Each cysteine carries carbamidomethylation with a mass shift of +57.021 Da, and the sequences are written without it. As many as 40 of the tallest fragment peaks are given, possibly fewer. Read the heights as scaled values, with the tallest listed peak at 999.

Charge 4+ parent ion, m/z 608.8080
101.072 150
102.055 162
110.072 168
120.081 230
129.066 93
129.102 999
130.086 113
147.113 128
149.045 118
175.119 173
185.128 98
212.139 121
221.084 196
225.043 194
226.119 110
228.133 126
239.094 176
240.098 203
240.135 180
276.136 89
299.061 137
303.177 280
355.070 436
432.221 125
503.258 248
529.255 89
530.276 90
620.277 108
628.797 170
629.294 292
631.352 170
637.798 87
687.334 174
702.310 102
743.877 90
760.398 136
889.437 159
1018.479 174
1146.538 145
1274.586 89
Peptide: M[Oxidation]KAAEKEAALVQQEEEKAEQR
Reliability: high, 99%
Also possible: none
PTMs: oxidation on M1; Precursor error: +0.7 ppm; Bond coverage: 13 of 20; Order not fixed by the main ion series: M1-K2, A3-A9
Fragment matches:
101.072 150 Imm-Q
102.055 162 Imm-E
110.072 168 unassigned
120.081 230 unassigned
129.066 93 unassigned
129.102 999 unassigned
130.086 113 unassigned
147.113 128 unassigned
149.045 118 unassigned
175.119 173 y1
185.128 98 unassigned
212.139 121 b2-CH4SO
221.084 196 unassigned
225.043 194 unassigned
226.119 110 unassigned
228.133 126 unassigned
239.094 176 unassigned
240.098 203 unassigned
240.135 180 unassigned
276.136 89 b2
299.061 137 unassigned
303.177 280 y2
355.070 436 unassigned
432.221 125 y3
503.258 248 y4
529.255 89 unassigned
530.276 90 b10++
620.277 108 unassigned
628.797 170 y10-H2O++
629.294 292 y10-NH3++
631.352 170 y5
637.798 87 y10++
687.334 174 y11++
702.310 102 unassigned
743.877 90 y12++
760.398 136 y6
889.437 159 y7
1018.479 174 y8
1146.538 145 y9
1274.586 89 y10

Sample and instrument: The sample under study is from Homo sapiens. Proteolytic enzyme: trypsin. Spectra were acquired by HCD fragmentation.